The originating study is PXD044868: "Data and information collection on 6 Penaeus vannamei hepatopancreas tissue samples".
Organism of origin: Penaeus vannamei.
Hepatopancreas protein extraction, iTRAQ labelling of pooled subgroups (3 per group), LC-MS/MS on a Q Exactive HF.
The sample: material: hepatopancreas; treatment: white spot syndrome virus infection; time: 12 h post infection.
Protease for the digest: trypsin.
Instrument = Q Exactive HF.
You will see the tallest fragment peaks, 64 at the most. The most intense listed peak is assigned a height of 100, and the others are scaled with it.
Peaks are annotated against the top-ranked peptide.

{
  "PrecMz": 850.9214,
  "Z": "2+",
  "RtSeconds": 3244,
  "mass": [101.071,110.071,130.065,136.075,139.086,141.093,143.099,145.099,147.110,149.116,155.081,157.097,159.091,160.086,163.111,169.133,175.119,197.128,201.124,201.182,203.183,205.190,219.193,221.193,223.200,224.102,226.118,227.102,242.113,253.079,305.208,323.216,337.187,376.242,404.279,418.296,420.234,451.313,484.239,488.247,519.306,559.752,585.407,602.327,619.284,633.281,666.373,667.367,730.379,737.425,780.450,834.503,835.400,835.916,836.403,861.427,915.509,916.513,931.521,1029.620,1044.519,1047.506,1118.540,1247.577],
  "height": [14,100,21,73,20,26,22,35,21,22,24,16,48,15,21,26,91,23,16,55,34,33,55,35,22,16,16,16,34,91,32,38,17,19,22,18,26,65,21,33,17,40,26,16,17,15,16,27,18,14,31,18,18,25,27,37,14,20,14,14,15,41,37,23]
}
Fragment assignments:
* 175.119 = y1+ +R
* 602.327 = y6+
* 730.379 = y7+ +Q
* 861.427 = y8+ +M
* 1047.506 = y9+ +W
* 1118.540 = y10+ +A
* 1247.577 = y11+ +E
* 197.128 = b2+ +VP
* 169.133 = a2+
* 101.071 = Q immonium
* 159.091 = W immonium
Candidate: VPGSLEAWMQAAGVER
Assignment confidence: 0.99
Close rivals: n/a
Mods: none; Monoisotopic mass: 1699.8352 Da; Share of listed intensity explained: 20%; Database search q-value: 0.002; Order not shown by the fragments: V1-P2, G3-L5, A11-E15